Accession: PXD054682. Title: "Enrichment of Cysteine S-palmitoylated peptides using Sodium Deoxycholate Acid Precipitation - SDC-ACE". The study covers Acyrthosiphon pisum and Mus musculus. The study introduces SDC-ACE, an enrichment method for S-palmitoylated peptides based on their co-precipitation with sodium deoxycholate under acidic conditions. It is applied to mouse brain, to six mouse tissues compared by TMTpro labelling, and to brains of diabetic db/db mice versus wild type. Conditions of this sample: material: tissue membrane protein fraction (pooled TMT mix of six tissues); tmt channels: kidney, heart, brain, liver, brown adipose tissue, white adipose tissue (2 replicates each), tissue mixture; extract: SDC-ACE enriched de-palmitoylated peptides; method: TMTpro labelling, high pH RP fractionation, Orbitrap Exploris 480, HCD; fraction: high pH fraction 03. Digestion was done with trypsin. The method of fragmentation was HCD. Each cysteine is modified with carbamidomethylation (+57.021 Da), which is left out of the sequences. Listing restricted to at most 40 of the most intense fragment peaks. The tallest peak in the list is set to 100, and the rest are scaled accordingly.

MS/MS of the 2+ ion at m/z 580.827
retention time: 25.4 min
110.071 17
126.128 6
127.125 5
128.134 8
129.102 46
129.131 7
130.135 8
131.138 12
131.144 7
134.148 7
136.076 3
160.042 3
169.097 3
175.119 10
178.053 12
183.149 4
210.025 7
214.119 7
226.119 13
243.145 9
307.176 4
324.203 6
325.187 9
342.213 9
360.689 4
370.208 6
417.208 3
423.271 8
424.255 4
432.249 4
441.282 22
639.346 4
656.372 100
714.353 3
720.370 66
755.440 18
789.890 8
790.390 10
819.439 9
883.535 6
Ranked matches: {"VNKVPVTM[Oxidation]TR": "probable, 90%"}
Chemical formula: C49H89N15O15S; Calculated mass: 1159.6383 Da; Matched intensity: 56%; Cleavages seen: 4 of 9; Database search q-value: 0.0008; From protein: Titin (Ttn, A2ASS6); Organism: Mus musculus
Fragment assignments: 656.372 -> y6-CH4SO; 720.370 -> y6; 441.282 -> b4; 755.440 -> y7-CH4SO; 175.119 -> y1; 342.213 -> b3; 819.439 -> y7; 325.187 -> b3-NH3; 423.271 -> b4-H2O; 214.119 -> b2; 883.535 -> y8-CH4SO; 324.203 -> b3-H2O; 424.255 -> b4-NH3; 360.689 -> y6++